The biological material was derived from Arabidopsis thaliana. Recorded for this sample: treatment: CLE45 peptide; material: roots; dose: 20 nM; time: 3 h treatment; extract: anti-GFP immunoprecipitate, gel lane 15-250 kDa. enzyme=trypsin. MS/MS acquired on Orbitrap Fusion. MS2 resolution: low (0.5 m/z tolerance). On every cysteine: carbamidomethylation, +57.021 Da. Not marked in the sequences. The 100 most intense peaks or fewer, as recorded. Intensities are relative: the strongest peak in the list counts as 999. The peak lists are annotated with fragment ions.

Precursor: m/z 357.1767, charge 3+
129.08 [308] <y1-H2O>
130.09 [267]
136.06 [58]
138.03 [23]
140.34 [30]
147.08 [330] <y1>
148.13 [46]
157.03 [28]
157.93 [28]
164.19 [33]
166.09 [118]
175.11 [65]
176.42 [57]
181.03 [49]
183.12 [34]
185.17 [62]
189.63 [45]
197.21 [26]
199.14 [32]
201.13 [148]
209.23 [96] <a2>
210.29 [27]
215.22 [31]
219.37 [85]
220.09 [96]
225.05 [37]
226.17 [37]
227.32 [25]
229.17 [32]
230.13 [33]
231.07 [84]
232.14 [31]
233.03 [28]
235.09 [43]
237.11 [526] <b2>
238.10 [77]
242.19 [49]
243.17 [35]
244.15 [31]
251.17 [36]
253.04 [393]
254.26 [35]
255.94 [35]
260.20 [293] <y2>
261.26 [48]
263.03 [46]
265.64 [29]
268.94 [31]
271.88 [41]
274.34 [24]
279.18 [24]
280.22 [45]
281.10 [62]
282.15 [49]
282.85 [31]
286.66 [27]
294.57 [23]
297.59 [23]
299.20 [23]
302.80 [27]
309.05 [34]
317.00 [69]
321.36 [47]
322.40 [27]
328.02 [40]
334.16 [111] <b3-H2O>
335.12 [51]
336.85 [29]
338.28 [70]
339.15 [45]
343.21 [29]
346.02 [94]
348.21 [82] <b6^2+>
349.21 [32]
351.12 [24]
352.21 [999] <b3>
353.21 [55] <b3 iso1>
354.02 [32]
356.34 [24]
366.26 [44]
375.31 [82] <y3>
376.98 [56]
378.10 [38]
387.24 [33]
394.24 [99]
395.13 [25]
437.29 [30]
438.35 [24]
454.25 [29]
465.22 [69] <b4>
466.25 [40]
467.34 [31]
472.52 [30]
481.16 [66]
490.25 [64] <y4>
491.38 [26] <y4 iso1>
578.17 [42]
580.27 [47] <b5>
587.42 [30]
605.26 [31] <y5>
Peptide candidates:
1. VHDLDDDIK (confident)
PTMs: none | Molecular formula: C45H72N12O18 | Calculated monoisotopic mass: 1068.5088 Da | Share of listed intensity explained: 42% | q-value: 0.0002 | Precursor neutral mass: 1068.508 Da | Stretches of unproven order: V1-H2